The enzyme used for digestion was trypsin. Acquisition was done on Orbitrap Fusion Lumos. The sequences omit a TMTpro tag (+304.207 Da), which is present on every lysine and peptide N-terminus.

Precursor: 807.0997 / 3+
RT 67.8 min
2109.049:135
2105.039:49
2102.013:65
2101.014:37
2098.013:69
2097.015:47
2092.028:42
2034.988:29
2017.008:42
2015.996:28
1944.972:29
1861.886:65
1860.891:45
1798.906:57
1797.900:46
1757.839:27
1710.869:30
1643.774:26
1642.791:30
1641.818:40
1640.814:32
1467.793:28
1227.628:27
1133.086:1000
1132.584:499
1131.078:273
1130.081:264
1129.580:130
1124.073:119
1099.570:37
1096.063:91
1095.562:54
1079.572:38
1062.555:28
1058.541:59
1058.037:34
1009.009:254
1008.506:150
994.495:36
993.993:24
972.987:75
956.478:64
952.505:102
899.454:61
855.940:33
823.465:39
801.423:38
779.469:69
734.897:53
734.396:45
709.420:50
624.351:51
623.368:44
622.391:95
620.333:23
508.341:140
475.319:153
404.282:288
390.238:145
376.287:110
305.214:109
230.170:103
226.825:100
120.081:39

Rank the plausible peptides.
VAFSGGEFQLNADRDGK, 0.99

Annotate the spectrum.
508.341	y2
623.368	y3
779.469	y4
390.238	y4²⁺
1079.572	y7
1467.793	y10
734.396	y10²⁺
1710.869	y13
855.940	y13²⁺
1797.900	y14
899.454	y14²⁺
1944.972	y15
972.987	y15²⁺
2015.996	y16
1008.506	y16²⁺
404.282	b1
475.319	b2
622.391	b3
709.420	b4
823.465	b6
952.505	b7
1099.570	b8
1227.628	b9
1640.814	b13
956.478	b15²⁺
1062.555	y7-NH3
376.287	a1
801.423	prec-NH3³⁺
120.081	Imm-F
305.214	whole tag
734.897	y10²⁺ iso1
1009.009	y16²⁺ iso1
1641.818	b13 iso1
1798.906	y14 iso1
2017.008	y16 iso1

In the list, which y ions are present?
y2, y3, y4, y7, y10, y13, y14, y15 and y16.

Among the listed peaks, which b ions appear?
b1, b2, b3, b4, b6, b7, b8, b9, b13 and b15.

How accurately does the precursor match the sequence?
From the calculated m/z, 807.1002, an error of -0.7 ppm follows.

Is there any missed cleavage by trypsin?
1, C-terminal to R14.